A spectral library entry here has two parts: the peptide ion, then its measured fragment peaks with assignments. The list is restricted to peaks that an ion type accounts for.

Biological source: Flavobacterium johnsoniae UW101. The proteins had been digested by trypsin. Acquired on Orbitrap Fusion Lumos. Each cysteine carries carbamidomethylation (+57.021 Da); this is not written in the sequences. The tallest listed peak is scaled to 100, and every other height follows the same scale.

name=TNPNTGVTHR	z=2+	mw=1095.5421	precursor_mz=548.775
mass|Relative|assignment
110.0704|5|imm. H
175.1179|13|y1
198.0855|4|b2-H2O
199.0701|7|b2-NH3
212.1017|17|int NP
216.0965|28|b2
312.1780|5|y2
313.1493|10|b3
326.6780|6|y6-H2O²⁺
392.7032|4|y7²⁺
413.2228|17|y3
432.2261|16|y8-H2O²⁺
432.7199|23|y8-NH3²⁺
441.2311|56|y8²⁺
512.2907|6|y4
569.3132|31|y5
670.3596|37|y6
784.4019|31|y7
864.4254|6|y8-NH3
881.4541|100|y8
//
P(correct): 0.99

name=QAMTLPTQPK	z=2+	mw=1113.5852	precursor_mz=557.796
mass|Relative|assignment
129.1013|7|y1-H2O
130.0854|3|y1-NH3
147.1119|7|y1
172.1071|15|a2
182.0915|18|b2-H2O
183.0754|4|b2-NH3
200.1019|14|b2
205.0995|4|int MT-CO
215.0839|8|int MT-H2O
226.1540|8|y2-H2O
233.0944|5|int MT
244.1645|40|y2
285.6648|4|y5²⁺
309.1546|22|int PTQ-H2O
313.1318|5|b3-H2O
314.1157|13|b3-NH3
327.1651|22|int PTQ
331.1422|7|b3
354.2120|6|y3-H2O
355.1960|10|y3-NH3
372.2224|4|y3
414.1789|6|b4-H2O
415.1629|16|b4-NH3
440.2487|4|int LPTQ
473.2697|5|y4
527.2625|12|b5-H2O
548.7922|20|precursor-H2O²⁺
552.3113|7|y5-H2O
570.3219|100|y5
683.4049|20|y6
725.3618|3|b7-H2O
784.4521|23|y7
853.4188|7|b8-H2O
915.4911|25|y8
986.5278|5|y9
//
P(correct): 0.99

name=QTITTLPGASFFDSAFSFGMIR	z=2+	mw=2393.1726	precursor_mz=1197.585
mass|Relative|assignment
175.1177|6|y1
187.1428|5|int TI-CO
197.1271|4|int TI-H2O
202.1175|3|a2
212.1016|20|b2-H2O
215.1376|9|int TI
230.1121|15|b2
298.1745|17|int TIT-H2O
313.1490|6|int PGAS
316.1852|3|int TIT
325.1855|21|b3-H2O
326.1689|4|b3-NH3
343.1956|10|b3
426.2320|8|b4-H2O
427.2166|5|b4-NH3
444.2426|3|b4
476.2627|5|y4
527.2794|12|b5-H2O
545.2903|3|b5
640.3633|4|b6-H2O
710.3615|7|y6
857.4278|6|y7
868.9004|3|y16²⁺
928.4630|4|y8
1015.4962|55|y9
1130.5216|10|y10
1277.5889|8|y11
1424.6562|7|y12
1511.6875|13|y13
1582.7252|5|y14
1639.7452|8|y15
1718.7861|8|y16-H2O
1719.7821|10|y16-NH3
1736.7952|100|y16
1849.8773|5|y17
1850.8784|7|y17 M+1
1950.9309|3|y18
//
P(correct): 0.99

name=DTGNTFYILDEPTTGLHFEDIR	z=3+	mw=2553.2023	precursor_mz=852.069
mass|Relative|assignment
175.1180|14|y1
181.0965|8|int PT-H2O
189.0860|13|a2
199.0703|10|b2-H2O
199.1067|9|int PT
216.0974|8|int NT
217.0807|22|b2
229.1176|9|int LD
249.1212|11|int TF
249.1586|22|int YI-CO
255.1081|13|int TGN-H2O
256.0918|19|b3-H2O
271.1768|8|y2-NH3
273.1184|14|int TGN
277.1537|16|int YI
283.1425|13|int FY-CO
288.2018|100|y2
311.1384|20|int FY
342.1990|8|int ILD
358.1590|10|int LDE
403.2282|7|y3
412.1845|7|int TFY
529.1997|8|int HFED
607.3123|8|int PTTGLH
634.3200|9|y11-H2O²⁺
643.3266|13|y11²⁺
643.8285|15|y11²⁺ M+1
679.3351|13|y5
816.3962|34|y6
929.4734|10|y7
986.4996|26|y8
1087.5477|15|y9
1188.5988|15|y10
1267.6259|6|y11-H2O
1285.6460|83|y11
1414.6752|8|y12
1529.7122|21|y13
1642.7964|15|y14
//
P(correct): 0.99